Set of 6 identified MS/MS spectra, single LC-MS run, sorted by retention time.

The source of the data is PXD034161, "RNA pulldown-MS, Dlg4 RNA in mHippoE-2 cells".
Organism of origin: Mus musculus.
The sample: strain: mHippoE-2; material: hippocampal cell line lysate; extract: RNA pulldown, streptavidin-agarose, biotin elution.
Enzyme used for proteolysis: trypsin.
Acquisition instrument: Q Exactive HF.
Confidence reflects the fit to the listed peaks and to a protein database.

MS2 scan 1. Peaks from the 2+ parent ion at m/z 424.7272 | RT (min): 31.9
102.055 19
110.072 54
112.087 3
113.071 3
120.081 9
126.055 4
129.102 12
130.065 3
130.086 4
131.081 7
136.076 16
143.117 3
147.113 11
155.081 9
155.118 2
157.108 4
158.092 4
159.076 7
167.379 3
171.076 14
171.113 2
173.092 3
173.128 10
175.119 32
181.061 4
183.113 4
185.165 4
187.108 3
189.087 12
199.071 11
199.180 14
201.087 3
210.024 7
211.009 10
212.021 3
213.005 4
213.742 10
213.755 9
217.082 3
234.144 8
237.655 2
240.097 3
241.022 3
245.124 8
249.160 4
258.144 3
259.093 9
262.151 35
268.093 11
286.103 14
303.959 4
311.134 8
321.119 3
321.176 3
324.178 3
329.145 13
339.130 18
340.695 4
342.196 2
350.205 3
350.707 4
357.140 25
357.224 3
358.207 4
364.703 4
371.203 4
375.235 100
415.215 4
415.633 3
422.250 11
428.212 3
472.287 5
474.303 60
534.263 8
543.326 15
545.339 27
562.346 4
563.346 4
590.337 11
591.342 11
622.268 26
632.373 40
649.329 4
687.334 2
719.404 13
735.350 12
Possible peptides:
1. ESSAVLSR (0.99)
Ion assignments: 102.055 = a1, 112.087 = imm. R-NH3, 131.081 = internal SA-CO, 143.117 = internal AV-CO, 157.108 = y1-H2O, 158.092 = y1-NH3, 159.076 = internal SA, 171.113 = internal AV, 175.119 = y1, 189.087 = a2, 199.071 = b2-H2O, 217.082 = b2, 237.655 = y4++, 245.124 = y2-NH3, 258.144 = internal SAV, 262.151 = y2, 286.103 = b3-H2O, 357.140 = b4-H2O, 357.224 = y3-H2O, 358.207 = y3-NH3, 375.235 = y3, 474.303 = y4, 545.339 = y5, 632.373 = y6, 719.404 = y7
Likely co-fragmented peptide: RPPAPAHASPIR, charge 3, m/z 423.91; its peaks: 422.250 = b4, 472.287 = y4, 543.326 = y5, 590.337 = b6

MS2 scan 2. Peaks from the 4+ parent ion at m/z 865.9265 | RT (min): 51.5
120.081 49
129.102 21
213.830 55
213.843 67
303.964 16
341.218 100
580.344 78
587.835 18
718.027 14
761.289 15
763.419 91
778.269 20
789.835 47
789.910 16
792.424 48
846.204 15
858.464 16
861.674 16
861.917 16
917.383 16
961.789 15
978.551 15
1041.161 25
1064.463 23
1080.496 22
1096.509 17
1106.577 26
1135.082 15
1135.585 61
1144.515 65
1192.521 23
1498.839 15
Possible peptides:
1. GSIDREDGSFQGPTGNQHIYQPVGKPDPAAPPK (0.90)
Ion assignments: 120.081 = imm. F, 129.102 = y1-H2O, 341.218 = y3, 580.344 = y6, 792.424 = y8, 861.674 = precursor-NH3++++, 1064.463 = b10, 1080.496 = b20++, 1106.577 = y21++, 1135.082 = y22++, 1144.515 = b21++, 1192.521 = b11

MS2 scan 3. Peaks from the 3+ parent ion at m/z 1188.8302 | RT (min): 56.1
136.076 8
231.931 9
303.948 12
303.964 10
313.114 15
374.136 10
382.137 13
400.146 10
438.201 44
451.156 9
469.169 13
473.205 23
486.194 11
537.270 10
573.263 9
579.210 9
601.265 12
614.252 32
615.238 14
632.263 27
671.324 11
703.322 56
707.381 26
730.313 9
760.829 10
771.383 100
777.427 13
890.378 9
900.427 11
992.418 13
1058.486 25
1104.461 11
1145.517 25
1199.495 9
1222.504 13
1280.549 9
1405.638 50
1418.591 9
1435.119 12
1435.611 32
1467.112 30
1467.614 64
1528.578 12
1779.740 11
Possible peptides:
1. QGSGSSQPM[+15.9949]EVQEGYGFGSDDPYSSAEPHVSGM[+15.9949]K (0.90)
Ion assignments: 136.076 = imm. Y, 313.114 = b4-NH3, 374.136 = internal PM[+15.9949]E, 400.146 = b5-NH3, 438.201 = y4, 473.205 = internal PM[+15.9949]EV, 486.194 = b6-H2O, 537.270 = y5, 573.263 = y11++, 601.265 = internal PM[+15.9949]EVQ, 614.252 = b7-H2O, 615.238 = b7-NH3, 632.263 = b7, 671.324 = y13-CH4SO++, 703.322 = y13++, 707.381 = y7-CH4SO, 760.829 = y14++, 771.383 = y7, 890.378 = y17++, 900.427 = y8, 992.418 = y19++, 1058.486 = y10, 1104.461 = b11, 1145.517 = y11, 1222.504 = y23-NH3++, 1280.549 = y24++, 1405.638 = y13, 1418.591 = b14, 1435.119 = y27-CH4SO++, 1435.611 = y27-CH4SO++ M+1, 1467.112 = y27++, 1467.614 = y27++ M+1, 1779.740 = y17

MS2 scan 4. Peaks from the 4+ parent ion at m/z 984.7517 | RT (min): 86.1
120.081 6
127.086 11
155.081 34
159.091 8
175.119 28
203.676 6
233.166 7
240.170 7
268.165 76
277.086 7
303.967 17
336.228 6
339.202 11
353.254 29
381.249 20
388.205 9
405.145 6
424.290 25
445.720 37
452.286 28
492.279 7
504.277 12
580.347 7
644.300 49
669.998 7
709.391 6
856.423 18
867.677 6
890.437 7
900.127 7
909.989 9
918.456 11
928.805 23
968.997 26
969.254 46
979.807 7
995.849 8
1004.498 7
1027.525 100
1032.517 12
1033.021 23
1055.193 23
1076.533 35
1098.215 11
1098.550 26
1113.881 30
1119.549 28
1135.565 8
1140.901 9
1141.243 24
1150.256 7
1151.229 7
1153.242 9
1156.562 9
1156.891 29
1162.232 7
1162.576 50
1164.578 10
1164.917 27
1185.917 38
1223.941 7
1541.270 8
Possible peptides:
1. GPLLAQEM[+15.9949]PTVSVLEYALPQRPLQGPEDDRDLSER (0.90)
Ion assignments: 127.086 = a2, 155.081 = b2, 175.119 = y1, 240.170 = a3, 268.165 = b3, 277.086 = internal EM[+15.9949], 339.202 = internal LPQ, 353.254 = a4, 381.249 = b4, 388.205 = y6++, 405.145 = internal QEM[+15.9949], 424.290 = a5, 445.720 = y7++, 452.286 = b5, 504.277 = y4, 580.347 = b6, 669.998 = y17+++, 709.391 = b7, 856.423 = b8, 890.437 = y7, 1004.498 = y17++, 1027.525 = y27+++, 1076.533 = y28+++, 1119.549 = y29+++, 1162.232 = y30+++, 1185.917 = y31+++

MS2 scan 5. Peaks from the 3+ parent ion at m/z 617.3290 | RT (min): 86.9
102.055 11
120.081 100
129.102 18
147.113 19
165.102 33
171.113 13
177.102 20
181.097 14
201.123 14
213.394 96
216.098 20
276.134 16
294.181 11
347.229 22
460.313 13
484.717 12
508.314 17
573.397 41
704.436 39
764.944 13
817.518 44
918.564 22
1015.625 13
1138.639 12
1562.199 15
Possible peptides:
1. FQNTEAGSPTIMLLSLK (0.99)
Ion assignments: 102.055 = imm. E, 120.081 = imm. F, 129.102 = y1-H2O, 147.113 = y1, 201.123 = internal LS, 216.098 = internal NT, 276.134 = b2, 347.229 = y3, 460.313 = y4, 508.314 = y9++, 573.397 = y5, 704.436 = y6, 817.518 = y7, 918.564 = y8, 1015.625 = y9

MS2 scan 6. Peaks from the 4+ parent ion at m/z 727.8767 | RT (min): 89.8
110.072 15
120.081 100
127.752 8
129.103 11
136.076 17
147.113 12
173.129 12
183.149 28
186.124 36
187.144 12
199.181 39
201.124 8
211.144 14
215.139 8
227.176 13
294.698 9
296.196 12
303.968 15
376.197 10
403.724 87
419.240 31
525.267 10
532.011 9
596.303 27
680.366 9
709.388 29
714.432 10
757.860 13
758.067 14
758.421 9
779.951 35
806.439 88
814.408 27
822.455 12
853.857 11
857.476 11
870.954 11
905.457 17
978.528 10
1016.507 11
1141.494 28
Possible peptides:
1. GEGKPLEVFQYEHILSFGAPLANTYK (0.90)
Ion assignments: 110.072 = imm. H, 120.081 = imm. F, 129.103 = y1-H2O, 136.076 = imm. Y, 147.113 = y1, 173.129 = internal LS-CO, 183.149 = internal PL-CO, 186.124 = internal GK, 199.181 = internal IL-CO, 201.124 = internal LS, 211.144 = internal PL, 227.176 = internal IL, 403.724 = y7++, 525.267 = y4, 596.303 = y5, 709.388 = y6, 757.860 = b13++, 806.439 = y7, 814.408 = b14++, 870.954 = b15++, 905.457 = b16-H2O++, 1016.507 = b18++